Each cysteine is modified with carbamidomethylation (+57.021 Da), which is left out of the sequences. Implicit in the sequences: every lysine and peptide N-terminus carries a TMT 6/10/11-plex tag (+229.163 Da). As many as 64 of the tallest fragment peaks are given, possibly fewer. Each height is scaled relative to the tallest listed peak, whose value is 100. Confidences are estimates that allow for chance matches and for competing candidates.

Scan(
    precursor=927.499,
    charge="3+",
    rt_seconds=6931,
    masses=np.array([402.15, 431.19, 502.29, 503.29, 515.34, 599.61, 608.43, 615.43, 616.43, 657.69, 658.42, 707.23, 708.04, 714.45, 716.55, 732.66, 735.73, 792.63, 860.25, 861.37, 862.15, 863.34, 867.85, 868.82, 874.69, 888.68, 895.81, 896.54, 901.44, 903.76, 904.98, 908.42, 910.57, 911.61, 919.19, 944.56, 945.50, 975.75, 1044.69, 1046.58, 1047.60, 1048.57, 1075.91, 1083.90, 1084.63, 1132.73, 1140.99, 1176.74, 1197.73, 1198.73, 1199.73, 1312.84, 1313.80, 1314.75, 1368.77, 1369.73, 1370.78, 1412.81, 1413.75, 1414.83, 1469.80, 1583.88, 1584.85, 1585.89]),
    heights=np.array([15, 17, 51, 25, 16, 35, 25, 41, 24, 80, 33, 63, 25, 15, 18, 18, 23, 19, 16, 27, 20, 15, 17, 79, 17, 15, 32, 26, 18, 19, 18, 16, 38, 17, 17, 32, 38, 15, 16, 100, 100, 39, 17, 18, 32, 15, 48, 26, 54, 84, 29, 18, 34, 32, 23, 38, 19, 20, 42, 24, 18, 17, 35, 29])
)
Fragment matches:
- 431.19: y3
- 502.29: y4
- 615.43: y5
- 714.45: y6
- 944.56: y8
- 1197.73: y11
- 599.61: y11++
- 1368.77: y13
- 867.85: y17++
- 903.76: y18++
- 1047.60: y21++
- 1046.58: b9
- 1313.80: b12
- 1412.81: b13
- 707.23: b13++
- 1469.80: b14
- 735.73: b14++
- 1583.88: b15
- 792.63: b15++
- 919.19: b18++
- 1083.90: b21++
- 1132.73: y23-H2O++
- 1314.75: b12 iso1
Best hit: TAPSTNSSAPAVVGNPGVTEVLAQQR - 0.99
PTMs: only the fixed ones
Theoretical neutral mass: 2779.4667 Da
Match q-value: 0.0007
Protein: Isoform 2 of E3 ubiquitin-protein ligase HUWE1 (HUWE1, Q7Z6Z7-2)
Observed mass: 2779.475 Da
Residues whose order the peaks leave open: T1-T5, N6-S8, P10-V12, P16-V18, T19-E20, Q24-R26

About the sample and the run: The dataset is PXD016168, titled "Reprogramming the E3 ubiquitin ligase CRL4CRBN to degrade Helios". The sample analysed here came from Homo sapiens. Recorded for this sample: run type: fraction series; strain: Jurkat; material: cells; health: T-cell acute lymphoblastic leukemia cell line; time: 4 hours; tmt channels: vehicle (DMSO) x3, ALV1 1 µM, ALV2 1 µM; fraction: 22. Protease: trypsin. Which instrument and fragmentation? Orbitrap Fusion Lumos and CID. Low-resolution MS/MS; allow 0.5 m/z on fragment masses.